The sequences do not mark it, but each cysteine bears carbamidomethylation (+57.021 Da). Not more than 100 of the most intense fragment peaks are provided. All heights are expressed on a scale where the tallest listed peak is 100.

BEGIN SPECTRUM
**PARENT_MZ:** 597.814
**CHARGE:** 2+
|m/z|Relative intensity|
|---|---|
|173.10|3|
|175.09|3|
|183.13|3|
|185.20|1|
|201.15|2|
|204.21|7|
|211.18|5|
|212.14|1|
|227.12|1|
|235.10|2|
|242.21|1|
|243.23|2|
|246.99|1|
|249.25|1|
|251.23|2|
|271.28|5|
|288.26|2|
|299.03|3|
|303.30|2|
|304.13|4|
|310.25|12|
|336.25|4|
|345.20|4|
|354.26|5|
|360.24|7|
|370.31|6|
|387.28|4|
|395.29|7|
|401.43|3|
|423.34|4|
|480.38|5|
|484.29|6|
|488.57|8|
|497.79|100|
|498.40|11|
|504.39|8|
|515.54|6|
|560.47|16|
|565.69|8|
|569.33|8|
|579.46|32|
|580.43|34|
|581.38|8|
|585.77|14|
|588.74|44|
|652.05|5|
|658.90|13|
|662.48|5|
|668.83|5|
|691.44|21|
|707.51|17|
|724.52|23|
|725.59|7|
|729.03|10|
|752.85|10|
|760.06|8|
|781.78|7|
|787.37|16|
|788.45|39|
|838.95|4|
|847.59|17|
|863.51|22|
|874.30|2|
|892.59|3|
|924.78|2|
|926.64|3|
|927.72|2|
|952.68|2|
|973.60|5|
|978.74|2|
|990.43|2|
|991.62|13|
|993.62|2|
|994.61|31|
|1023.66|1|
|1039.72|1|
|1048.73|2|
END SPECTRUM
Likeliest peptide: SIMGVM(ox)SLGVGK, 70% / SIM(ox)GVMSLGVGK, 30%
Too few site-determining ions to place the modification firmly.
Precursor neutral mass: 1193.613 Da
Peak annotations (best match):
204.21 y2
303.30 y3
360.24 y4
560.47 y6
707.51 y7
354.26 y7++
863.51 y9
994.61 y10
497.79 y10++
201.15 b2
892.59 b9
991.62 b10
1048.73 b11
183.13 b2-H2O
973.60 b10-H2O
588.74 prec-H2O++

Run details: Sample from Staphylococcus aureus subsp. aureus str. Newman. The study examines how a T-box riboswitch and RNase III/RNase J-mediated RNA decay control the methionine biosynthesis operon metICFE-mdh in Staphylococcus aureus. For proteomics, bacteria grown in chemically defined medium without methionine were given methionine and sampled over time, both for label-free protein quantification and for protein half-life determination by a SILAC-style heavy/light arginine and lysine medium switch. Conditions of this sample: strain: Newman; material: cells; medium: chemically defined medium without methionine; treatment: methionine addition after methionine deprivation; dose: 10 mM methionine. The proteins were cleaved with trypsin. Fragment m/z values are accurate only to about 0.5.